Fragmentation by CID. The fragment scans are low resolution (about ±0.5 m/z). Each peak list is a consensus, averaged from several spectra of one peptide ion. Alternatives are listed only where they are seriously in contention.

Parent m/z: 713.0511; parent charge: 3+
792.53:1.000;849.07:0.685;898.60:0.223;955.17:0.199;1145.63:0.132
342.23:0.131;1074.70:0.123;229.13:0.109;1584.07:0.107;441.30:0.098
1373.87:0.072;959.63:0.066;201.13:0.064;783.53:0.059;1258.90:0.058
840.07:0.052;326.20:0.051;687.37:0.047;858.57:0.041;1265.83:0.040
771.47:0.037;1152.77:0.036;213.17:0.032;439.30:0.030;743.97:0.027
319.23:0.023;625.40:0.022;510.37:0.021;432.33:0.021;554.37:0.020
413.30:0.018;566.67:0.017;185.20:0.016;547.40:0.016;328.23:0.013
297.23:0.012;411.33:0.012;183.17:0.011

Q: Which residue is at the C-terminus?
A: K, that is, lysine.

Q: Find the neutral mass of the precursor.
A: With 1.00728 as the proton mass, (m/z − 1.00728) × 3 = 2136.131 Da.

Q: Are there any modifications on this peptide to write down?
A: No, none to report.

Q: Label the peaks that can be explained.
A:
- y3 +ATK, 319.23
- y4 +I, 432.33
- y5 +D, 547.40
- y7 +SH, 771.47
- y8 +S, 858.57
- y9 +T, 959.63
- y10 +D, 1074.70
- y11 +A, 1145.63
- y12 +L, 1258.90
- y13 +D, 1373.87
- y13^2, 687.37
- y14^2 +L, 743.97
- y15 +P, 1584.07
- y15^2, 792.53
- y16^2 +L, 849.07
- y17^2 +V, 898.60
- y18^2 +L, 955.17
- b2 +DI, 229.13
- b3 +L, 342.23
- b4 +V, 441.30
- b5 +L, 554.37
- y15-H2O^2, 783.53
- y16-H2O^2, 840.07
- a2, 201.13

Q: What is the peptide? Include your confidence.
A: DILVLPLDLADTSSHDIATK
Probability: 0.99